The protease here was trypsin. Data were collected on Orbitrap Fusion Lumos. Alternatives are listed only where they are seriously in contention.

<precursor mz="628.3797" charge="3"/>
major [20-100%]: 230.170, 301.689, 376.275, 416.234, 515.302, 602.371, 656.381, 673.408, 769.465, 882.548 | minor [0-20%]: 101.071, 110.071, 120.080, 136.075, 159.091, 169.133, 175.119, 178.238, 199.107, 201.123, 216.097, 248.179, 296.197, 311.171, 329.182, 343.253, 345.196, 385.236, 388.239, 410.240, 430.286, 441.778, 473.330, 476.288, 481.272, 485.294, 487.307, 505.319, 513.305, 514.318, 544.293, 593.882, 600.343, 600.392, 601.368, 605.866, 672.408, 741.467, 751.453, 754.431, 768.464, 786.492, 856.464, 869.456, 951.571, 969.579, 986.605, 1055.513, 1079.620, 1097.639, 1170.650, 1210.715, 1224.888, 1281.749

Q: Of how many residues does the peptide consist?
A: The peptide has 13 residues.

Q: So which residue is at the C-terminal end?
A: Lysine (K).

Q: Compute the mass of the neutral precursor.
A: Subtract 1.00728 from the m/z and multiply the result by 3: 1882.117 Da.

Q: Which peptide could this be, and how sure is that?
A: (+229.16)-LSPELLSQLAPEK(+229.16) (almost certain)

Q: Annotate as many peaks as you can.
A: 101.07 = immonium Q; 201.12 = internal LS; 216.10 = internal SQ; 230.17 = tag ion; 301.69 = y3(2+); 311.17 = internal LSQ-H2O; 329.18 = internal LSQ; 343.25 = b1; 376.28 = y1; 385.24 = y5-NH3(2+); 410.24 = internal QLAP; 430.29 = b2; 487.31 = y2-H2O; 505.32 = y2; 602.37 = y3; 605.87 = y9-NH3(2+); 656.38 = b4; 673.41 = y4; 741.47 = a5; 751.45 = b5-H2O; 769.47 = b5; 786.49 = y5; 882.55 = b6; 951.57 = b7-H2O; 969.58 = b7; 1079.62 = b8-H2O; 1097.64 = b8; 1210.72 = b9

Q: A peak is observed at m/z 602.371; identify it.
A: The peak at m/z 602.371 comes from y3, that is, the last 3 residues (PEK), charge 1+.

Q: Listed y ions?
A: y1, y2, y3, y4 and y5.